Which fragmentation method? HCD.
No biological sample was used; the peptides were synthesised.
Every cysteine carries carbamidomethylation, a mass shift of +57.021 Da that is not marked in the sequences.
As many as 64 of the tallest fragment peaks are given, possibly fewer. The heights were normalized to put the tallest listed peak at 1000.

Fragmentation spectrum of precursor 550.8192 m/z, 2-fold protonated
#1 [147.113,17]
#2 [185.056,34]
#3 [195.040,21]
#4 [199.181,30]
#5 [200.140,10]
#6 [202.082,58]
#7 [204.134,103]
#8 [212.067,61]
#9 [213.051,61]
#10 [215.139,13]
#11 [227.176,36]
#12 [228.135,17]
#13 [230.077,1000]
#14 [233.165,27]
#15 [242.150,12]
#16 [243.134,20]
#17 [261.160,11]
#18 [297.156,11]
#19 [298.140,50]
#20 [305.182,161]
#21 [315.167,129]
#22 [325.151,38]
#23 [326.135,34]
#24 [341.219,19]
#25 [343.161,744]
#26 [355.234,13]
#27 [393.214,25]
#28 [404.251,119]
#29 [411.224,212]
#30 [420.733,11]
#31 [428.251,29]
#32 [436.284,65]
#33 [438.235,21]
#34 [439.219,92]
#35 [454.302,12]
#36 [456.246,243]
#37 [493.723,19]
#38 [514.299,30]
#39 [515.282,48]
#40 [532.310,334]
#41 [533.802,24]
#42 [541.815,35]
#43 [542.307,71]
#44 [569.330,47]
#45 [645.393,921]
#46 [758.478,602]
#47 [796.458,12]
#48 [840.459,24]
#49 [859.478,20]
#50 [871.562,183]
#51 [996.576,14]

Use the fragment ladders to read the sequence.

A neutral mass of 1099.624 Da follows from the precursor at m/z 550.8192 with charge 2+.

The y ladder begins at 19.018 (water plus a proton) and is read from the C-terminus:
y1 147.113: +128.095 = K
y2 204.134: +57.021 = G
y3 305.182: +101.048 = T
y4 404.251: +99.069 = V
y5 532.310: +128.059 = Q
y6 645.393: +113.083 = L/I
y7 758.478: +113.085 = L/I
y8 871.562: +113.084 = L/I
From the last y ion up to MH+: 229.07 = possibly D + N

b series | from N-terminus | start H+ (1.007):
b2 230.077: +229.070 = possibly D + N
b3 343.161: +113.084 = L/I
b4 456.246: +113.085 = L/I
b5 569.330: +113.084 = L/I
b7 796.458: +227.128 = possibly A + R, or L/I + N, or Q + V
Step from the last b ion to MH+ less water: 286.16 = an unresolved gap

Combined: [229.070 Da]LLLQVTGK. These steps give only the mass of each gap. I and L are not distinguished.

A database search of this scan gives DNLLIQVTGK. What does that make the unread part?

- DN: calculated 229.070, observed 229.070
Whole peptide: calculated 1099.624 Da, measured 1099.624.

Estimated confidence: 99%
Fragment ions:
230.077	b2
645.393	y6
343.161	b3
758.478	y7
532.310	y5
456.246	b4
871.562	y8
305.182	y3
315.167	a3
404.251	y4
204.134	y2
439.219	b4-NH3
542.307	parent-NH3++
436.284	y8++
212.067	b2-H2O
213.051	b2-NH3
202.082	a2
515.282	y5-NH3
569.330	b5
325.151	b3-H2O
227.176	internal LL
541.815	parent-H2O++
326.135	b3-NH3
199.181	internal LL-CO
514.299	y5-H2O
428.251	a4
438.235	b4-H2O
341.219	internal NLL
147.113	y1
228.135	internal NL
355.234	internal LIQ
242.150	internal IQ
454.302	internal NLLI
796.458	b7
200.140	internal NL-CO